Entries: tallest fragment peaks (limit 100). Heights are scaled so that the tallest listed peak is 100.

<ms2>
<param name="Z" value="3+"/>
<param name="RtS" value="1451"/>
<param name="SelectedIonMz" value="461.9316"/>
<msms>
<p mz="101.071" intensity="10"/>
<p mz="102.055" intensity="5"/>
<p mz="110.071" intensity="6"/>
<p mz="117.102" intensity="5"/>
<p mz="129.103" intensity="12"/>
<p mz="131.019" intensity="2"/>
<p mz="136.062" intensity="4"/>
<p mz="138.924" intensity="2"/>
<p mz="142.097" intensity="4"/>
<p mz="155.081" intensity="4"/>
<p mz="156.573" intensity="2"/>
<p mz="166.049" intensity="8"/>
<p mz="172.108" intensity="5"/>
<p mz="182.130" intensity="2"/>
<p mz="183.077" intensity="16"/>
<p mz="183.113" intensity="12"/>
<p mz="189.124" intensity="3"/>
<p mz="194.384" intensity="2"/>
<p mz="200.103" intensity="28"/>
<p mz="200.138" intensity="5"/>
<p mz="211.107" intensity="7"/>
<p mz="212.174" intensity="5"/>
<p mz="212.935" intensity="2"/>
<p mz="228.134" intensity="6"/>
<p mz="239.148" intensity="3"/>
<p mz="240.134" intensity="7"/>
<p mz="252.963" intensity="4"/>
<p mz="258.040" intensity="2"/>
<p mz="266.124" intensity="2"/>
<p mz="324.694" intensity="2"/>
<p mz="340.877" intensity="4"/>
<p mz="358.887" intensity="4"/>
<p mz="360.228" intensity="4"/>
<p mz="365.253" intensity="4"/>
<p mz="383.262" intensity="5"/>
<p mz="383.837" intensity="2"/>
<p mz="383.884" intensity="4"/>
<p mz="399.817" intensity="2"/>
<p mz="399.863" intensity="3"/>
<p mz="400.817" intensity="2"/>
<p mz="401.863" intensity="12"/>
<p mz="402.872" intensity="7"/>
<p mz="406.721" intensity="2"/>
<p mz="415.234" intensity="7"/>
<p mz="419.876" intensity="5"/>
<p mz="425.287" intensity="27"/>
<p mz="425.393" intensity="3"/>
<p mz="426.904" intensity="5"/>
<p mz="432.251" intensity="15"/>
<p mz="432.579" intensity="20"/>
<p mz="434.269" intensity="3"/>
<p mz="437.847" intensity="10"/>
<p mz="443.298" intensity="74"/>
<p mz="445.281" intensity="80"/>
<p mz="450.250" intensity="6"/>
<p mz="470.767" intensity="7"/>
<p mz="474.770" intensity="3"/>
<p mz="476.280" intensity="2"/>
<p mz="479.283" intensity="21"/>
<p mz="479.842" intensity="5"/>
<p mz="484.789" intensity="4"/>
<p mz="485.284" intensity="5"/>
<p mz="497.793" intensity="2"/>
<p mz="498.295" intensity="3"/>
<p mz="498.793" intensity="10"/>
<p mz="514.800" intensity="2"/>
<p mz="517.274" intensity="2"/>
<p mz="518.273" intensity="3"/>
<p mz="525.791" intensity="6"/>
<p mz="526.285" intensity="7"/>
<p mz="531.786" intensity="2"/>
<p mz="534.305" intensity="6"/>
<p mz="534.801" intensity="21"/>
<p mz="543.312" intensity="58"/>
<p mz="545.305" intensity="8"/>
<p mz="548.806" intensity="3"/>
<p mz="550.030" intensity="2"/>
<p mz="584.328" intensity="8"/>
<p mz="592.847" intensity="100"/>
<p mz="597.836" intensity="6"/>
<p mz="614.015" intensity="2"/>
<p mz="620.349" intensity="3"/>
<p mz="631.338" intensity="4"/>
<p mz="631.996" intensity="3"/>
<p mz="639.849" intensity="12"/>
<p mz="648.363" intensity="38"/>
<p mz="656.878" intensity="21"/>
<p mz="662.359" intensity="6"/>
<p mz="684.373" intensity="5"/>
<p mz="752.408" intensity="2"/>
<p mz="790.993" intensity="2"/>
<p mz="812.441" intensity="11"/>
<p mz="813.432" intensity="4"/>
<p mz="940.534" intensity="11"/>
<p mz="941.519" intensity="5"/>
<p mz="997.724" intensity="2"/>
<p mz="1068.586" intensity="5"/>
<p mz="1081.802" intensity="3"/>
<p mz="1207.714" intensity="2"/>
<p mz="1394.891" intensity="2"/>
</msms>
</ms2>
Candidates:
#1 AQVQKQRARELG, probability 0.99
Mods: none; Chemical formula: C57H102N22O18; Calculated mass: 1382.7742 Da; Error: -0.9 ppm; Matched intensity: 44%; Backbone bonds with an ion: 7 of 11; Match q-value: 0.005; Neutral mass: 1382.773 Da
Labelled peaks: 101.071 (immonium Q) | 102.055 (immonium E) | 172.108 (a2) | 183.077 (b2-NH3) | 189.124 (y2) | 200.103 (b2) | 200.138 (int. QV-CO) | 228.134 (int. QV) | 406.721 (y7-NH3 2+) | 415.234 (y7 2+) | 470.767 (y8-NH3 2+) | 479.283 (y8 2+) | 534.305 (y9-H2O 2+) | 534.801 (y9-NH3 2+) | 543.312 (y9 2+) | 545.305 (y5) | 584.328 (y10-NH3 2+) | 592.847 (y10 2+) | 648.363 (y11-NH3 2+) | 656.878 (y11 2+) | 684.373 (y6-NH3) | 812.441 (y7-NH3) | 940.534 (y8-NH3) | 1068.586 (y9-NH3)

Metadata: The sample under study is from Homo sapiens. Sample conditions: material: peripheral blood mononuclear cells; clinical group: acute myeloid leukemia; extract: HLA-bound peptides (immunoprecipitation). Measurement was carried out with no protease digestion. The data were collected using HCD fragmentation.